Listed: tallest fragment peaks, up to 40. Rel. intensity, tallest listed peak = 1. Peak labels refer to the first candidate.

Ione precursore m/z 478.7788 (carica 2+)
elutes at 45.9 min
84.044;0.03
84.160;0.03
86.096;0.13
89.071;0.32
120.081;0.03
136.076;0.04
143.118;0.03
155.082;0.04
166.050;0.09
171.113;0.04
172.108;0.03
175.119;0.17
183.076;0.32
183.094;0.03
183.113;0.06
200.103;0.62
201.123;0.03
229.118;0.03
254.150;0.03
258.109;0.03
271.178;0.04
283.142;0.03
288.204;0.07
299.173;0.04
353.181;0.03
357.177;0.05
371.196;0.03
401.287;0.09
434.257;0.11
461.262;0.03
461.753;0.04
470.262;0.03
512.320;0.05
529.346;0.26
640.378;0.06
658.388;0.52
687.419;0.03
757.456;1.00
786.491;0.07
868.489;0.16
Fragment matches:
m/z 175.119: y1 +R
m/z 288.204: y2 +L
m/z 401.287: y3 +L
m/z 529.346: y4 +Q
m/z 658.388: y5 +E
m/z 757.456: y6 +V
m/z 200.103: b2 +AQ
m/z 299.173: b3 +V
m/z 512.320: y4-NH3
m/z 640.378: y5-H2O
m/z 868.489: y7-NH3
m/z 434.257: y7-H2O^2+
m/z 183.076: b2-NH3
m/z 172.108: a2
m/z 271.178: a3
m/z 470.262: prec-NH3^2+
m/z 201.123: internal VE-CO
m/z 229.118: internal VE
m/z 258.109: internal EQ
m/z 353.181: internal EQL-H2O
m/z 357.177: internal QVE
m/z 371.196: internal EQL
m/z 84.044: E-H2O immonium
m/z 86.096: L/I immonium
Candidates, best first:
  AQVEQLLR (almost certain)
Calculated mass: 955.5451 Da | Precursor mass error: -2.1 ppm | Explained intensity: 81% | Bonds covered: 6 of 7 | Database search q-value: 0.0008 | Order not shown by the fragments: A1-Q2

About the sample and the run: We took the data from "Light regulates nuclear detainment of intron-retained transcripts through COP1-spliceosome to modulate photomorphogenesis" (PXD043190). The sample analysed here came from Arabidopsis thaliana. Conditions of this sample: genotype: DCS3 overexpression (HA tag); treatment: immunoprecipitation bait DCS3 (HA tag). Peptides were generated by digestion with trypsin. Precursors were fragmented using HCD; instrument: Orbitrap Fusion.